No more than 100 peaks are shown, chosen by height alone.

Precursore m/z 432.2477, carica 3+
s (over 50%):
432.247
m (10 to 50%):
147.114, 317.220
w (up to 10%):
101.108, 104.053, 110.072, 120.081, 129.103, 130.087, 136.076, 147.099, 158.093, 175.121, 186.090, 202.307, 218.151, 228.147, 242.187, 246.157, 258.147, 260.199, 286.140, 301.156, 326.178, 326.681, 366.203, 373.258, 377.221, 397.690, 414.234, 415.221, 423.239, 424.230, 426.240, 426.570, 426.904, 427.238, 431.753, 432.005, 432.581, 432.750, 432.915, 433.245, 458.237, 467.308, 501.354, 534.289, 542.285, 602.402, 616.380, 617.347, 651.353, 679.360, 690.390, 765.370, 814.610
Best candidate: ARWQHDKVVR, strong
Formula: C57H91N21O14
Calculated mass: 1293.7054 Da
Backbone bonds with an ion: 6 of 9
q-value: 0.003
From protein: nitrate reductase (quinone) (DEACI_1355, A0A8S0WF62)
Neutral mass: 1293.721 Da
Order not shown by the fragments: A1-R2, W3-Q4
Fragment matches: imm(K) (101.108); imm(H) (110.072); y1-NH3 (158.093); y1 (175.121); b2 (228.147); y3 (373.258); y6^2 (377.221); b6^2 (397.690); p-H2O^3 (426.240); p-NH3^3 (426.570); p-NH3^3+i (426.904); p-NH3^3+2i (427.238); p^3 (432.247); p^3+i (432.581); p^3+2i (432.915); y4 (501.354); y8^2 (534.289); b4 (542.285); y5 (616.380)

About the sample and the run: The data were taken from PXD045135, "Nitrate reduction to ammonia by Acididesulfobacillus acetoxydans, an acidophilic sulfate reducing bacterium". Species of origin: Acididesulfobacillus acetoxydans. Sample conditions: strain: DSM 29876; material: cells; medium: anoxic basal medium with glycerol and yeast extract; time: mid-exponential phase; treatment: nitrate as electron acceptor (20 mM nitrate). For digestion, trypsin was used. Instrument: Orbitrap Exploris 480, HCD.